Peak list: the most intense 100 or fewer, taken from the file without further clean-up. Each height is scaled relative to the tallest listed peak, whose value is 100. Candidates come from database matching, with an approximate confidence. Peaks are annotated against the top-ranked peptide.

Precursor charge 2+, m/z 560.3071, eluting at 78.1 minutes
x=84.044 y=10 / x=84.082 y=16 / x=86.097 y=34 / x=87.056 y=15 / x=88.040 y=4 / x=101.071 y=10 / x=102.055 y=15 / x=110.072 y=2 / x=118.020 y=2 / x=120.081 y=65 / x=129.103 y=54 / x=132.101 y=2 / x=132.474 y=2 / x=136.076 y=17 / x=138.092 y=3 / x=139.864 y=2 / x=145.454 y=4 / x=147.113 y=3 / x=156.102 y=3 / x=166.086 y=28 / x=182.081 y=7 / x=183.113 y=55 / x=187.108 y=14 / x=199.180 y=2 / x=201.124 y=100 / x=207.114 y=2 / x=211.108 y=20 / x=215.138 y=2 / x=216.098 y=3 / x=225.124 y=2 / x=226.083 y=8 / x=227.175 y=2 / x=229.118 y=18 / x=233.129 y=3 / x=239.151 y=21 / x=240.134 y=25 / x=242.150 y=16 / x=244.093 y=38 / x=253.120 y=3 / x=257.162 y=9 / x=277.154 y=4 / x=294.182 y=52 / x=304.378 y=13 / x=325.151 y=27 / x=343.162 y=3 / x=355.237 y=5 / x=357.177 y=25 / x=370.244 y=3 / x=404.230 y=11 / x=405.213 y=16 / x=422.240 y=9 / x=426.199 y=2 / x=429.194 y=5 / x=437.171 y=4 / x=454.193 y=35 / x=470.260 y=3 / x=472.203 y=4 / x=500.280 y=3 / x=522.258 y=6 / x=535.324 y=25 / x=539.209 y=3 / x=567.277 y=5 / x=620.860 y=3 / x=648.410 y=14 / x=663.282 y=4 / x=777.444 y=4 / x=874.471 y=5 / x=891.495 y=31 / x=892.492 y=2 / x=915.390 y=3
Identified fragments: 166.09: y1 +F, 294.18: y2 +K, 422.24: y3 +Q, 535.32: y4 +L, 648.41: y5 +L, 777.44: y6 +E, 891.50: y7 +N, 229.12: b2 +EV, 343.16: b3 +N, 472.20: b4 +E, 277.15: y2-NH3, 404.23: y3-H2O, 405.21: y3-NH3, 874.47: y7-NH3, 211.11: b2-H2O, 325.15: b3-H2O, 454.19: b4-H2O, 567.28: b5-H2O, 102.06: a1, 201.12: a2, 199.18: LL-CO internal, 216.10: NE-CO internal, 226.08: NE-H2O internal, 227.18: LL internal, 242.15: LQ internal, 244.09: NE internal, 257.16: QK internal, 355.24: LLQ internal, 357.18: NEL internal, 370.24: LQK internal, 470.26: NELL internal, 84.04: E-H2O immonium, 84.08: K-NH3 immonium, 86.10: L/I immonium, 87.06: N immonium, 101.07: Q immonium, 120.08: F immonium, 892.49: y7 iso1
Peptide call: EVNELLQKF [0.99]
Modified residues: none; Bond coverage: 7 of 8; Source protein: Ankycorbin (RAI14, Q9P0K7); Protein positions: 848-856; Observed mass: 1118.600 Da

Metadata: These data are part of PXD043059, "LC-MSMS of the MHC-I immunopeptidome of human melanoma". The material is from Homo sapiens. Experimental condition: extract: MHC class I immunoprecipitated peptides. Protease digestion: not performed. The instrument in this experiment was orbitrap.